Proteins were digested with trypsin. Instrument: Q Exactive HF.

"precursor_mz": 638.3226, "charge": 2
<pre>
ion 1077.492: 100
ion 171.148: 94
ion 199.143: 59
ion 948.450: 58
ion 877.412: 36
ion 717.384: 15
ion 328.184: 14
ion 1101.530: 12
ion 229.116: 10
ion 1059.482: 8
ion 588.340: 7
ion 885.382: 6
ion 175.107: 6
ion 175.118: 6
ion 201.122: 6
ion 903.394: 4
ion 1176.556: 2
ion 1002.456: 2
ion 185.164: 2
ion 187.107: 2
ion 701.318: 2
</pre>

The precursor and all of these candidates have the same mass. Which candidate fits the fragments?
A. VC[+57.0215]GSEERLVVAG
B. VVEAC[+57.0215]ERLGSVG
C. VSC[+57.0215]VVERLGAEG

The peptide is VVEAC[+57.0215]ERLGSVG (B).

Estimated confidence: 0.99
Assigned peaks:
m/z 171.148: a2
m/z 175.107: y2
m/z 187.107: int SV
m/z 199.143: b2
m/z 201.122: int VE-CO
m/z 229.116: int VE
m/z 328.184: b3
m/z 588.340: y6
m/z 717.384: y7
m/z 877.412: y8
m/z 948.450: y9
m/z 1059.482: y10-H2O
m/z 1077.492: y10
m/z 1101.530: b10
m/z 1176.556: y11